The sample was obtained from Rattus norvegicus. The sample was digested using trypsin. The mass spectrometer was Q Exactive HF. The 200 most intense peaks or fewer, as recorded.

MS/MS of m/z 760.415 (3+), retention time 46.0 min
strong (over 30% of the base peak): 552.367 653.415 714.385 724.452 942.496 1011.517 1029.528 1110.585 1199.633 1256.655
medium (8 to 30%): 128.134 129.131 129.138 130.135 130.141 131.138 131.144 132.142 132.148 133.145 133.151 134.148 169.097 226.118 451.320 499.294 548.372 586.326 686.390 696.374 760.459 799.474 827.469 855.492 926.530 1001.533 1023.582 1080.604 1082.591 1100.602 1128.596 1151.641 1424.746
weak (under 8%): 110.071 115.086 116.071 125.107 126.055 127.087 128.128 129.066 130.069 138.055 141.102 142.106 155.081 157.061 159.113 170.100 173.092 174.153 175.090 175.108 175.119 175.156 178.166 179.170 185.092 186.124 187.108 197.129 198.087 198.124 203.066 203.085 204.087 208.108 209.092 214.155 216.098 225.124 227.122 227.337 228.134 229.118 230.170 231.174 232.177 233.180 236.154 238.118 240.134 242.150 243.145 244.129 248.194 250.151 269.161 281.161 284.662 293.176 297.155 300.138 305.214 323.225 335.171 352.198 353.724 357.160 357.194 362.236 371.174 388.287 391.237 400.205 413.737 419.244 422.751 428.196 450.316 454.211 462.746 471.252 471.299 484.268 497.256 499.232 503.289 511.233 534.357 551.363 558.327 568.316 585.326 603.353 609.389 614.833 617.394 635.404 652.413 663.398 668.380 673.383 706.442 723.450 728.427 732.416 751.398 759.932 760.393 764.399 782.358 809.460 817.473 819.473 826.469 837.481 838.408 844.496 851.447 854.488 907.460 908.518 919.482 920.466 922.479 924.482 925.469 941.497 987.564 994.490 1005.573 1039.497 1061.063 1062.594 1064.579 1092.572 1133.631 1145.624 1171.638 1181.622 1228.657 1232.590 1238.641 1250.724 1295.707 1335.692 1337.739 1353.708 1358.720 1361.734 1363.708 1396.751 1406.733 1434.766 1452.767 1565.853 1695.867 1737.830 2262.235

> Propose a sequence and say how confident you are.
(tmtpro)-GHSQIDSVAGPAMATTK(tmtpro)
Posterior probability: 99%
Other candidates: -

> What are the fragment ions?
1011.52: b_7-H2O | 1029.53: b_7 | 942.50: b_6 | 714.39: b_4 | 724.45: y_4 | 1110.59: b_8-H2O | 653.42: y_3 | 1256.66: b_10 | 1199.63: b_9 | 552.37: y_2 | 827.47: b_5 | 1100.60: a_8 | 1023.58: y_7 | 855.49: y_5 | 451.32: y_1 | 1128.60: b_8 | 132.14: reporter ion | 133.15: reporter ion | 130.14: reporter ion | 129.14: reporter ion | 1080.60: y_8 | 131.14: reporter ion | 129.13: reporter ion | 132.15: reporter ion | 133.15: reporter ion | 696.37: b_4-H2O | 130.14: reporter ion | 131.14: reporter ion | 128.13: reporter ion | 134.15: reporter ion | 586.33: b_3 | 799.47: a_5 | 499.29: b_2 | 1424.75: b_12 | 1151.64: y_9 | 1001.53: a_7 | 169.10: int. PA | 686.39: a_4 | 226.12: int. AGP | 926.53: y_6 | 1353.71: b_11 | 1181.62: b_9-H2O | 141.10: int. PA-CO | 706.44: y_4-H2O | 300.14: int. PAM | 297.16: int. AGPA | 1238.64: b_10-H2O | 305.21: whole tag | 1062.59: y_8-H2O | 155.08: int. GP | 362.24: b_1 | 462.75: b_6-H2O++ | 127.09: int. GP-CO | 371.17: int. PAMA | 1406.73: b_12-H2O | 471.30: a_2 | 1396.75: a_12 | 216.10: int. SQ | 837.48: y_5-H2O | 250.15: b_2++ | 635.40: y_3-H2O | 925.47: b_6-NH3 | 568.32: b_3-H2O | 1005.57: y_7-H2O | 284.66: b_3-H2O++ | 203.09: int. AM | 503.29: y_7-H2O++ | 357.16: int. GPAM | 1133.63: y_9-H2O | 110.07: imm(H) | 1171.64: a_9 | 353.72: y_4-H2O++ | 175.09: int. AM-CO | 809.46: b_5-H2O | 534.36: y_2-H2O | 558.33: a_3 | 924.48: b_6-H2O | 419.24: y_5-H2O++ | 1228.66: a_10 | 908.52: y_6-H2O | 1335.69: b_11-H2O | 173.09: int. AT | 229.12: int. ID | 187.11: int. SV | 1337.74: y_11 | 128.13: reporter ion | 129.07: int. AG | 1452.77: y_12 | 204.09: int. AM isotope | 203.07: int. DS | 228.13: int. VAG | 159.11: int. SV-CO | 170.10: int. PA isotope | 242.15: int. QI | 198.09: int. SQ-H2O | 214.16: int. QI-CO | 227.12: int. AGP isotope | 1434.77: y_12-H2O | 1565.85: y_13 | 142.11: int. PA-CO isotope

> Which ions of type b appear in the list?
b1, b2, b3, b4, b5, b6, b7, b8, b9, b10, b11 and b12.

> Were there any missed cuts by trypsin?
There are none.

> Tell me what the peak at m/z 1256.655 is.
The annotation at m/z 1256.655 is b_10, which stands for the first 10 residues (GHSQIDSVAG), charge 1+.

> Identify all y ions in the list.
y1, y2, y3, y4, y5, y6, y7, y8, y9, y11, y12 and y13.